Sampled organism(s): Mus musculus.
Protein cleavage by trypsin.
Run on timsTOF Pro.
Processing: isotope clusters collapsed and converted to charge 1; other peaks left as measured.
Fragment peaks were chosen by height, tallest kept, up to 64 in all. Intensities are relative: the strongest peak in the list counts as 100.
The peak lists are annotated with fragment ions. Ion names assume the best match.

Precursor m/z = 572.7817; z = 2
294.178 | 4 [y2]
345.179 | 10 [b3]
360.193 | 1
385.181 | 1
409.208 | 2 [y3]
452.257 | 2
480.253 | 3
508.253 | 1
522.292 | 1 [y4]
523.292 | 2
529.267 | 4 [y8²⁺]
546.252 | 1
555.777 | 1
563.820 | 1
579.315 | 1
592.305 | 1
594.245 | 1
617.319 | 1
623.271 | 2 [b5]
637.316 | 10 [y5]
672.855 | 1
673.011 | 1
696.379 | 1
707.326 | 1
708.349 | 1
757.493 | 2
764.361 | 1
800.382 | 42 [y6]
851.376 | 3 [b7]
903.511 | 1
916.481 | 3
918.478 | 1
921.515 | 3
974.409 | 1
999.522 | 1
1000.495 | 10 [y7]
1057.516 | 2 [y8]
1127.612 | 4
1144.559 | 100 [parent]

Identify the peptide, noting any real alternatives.
SGK[Lactyl]YDLDFK, probability 0.90

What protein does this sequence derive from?
Alpha-enolase (Eno1, P17182), residues 254 to 262.

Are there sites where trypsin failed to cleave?
There are none.

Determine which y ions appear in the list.
y2, y3, y4, y5, y6, y7 and y8.

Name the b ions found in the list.
b3, b5 and b7.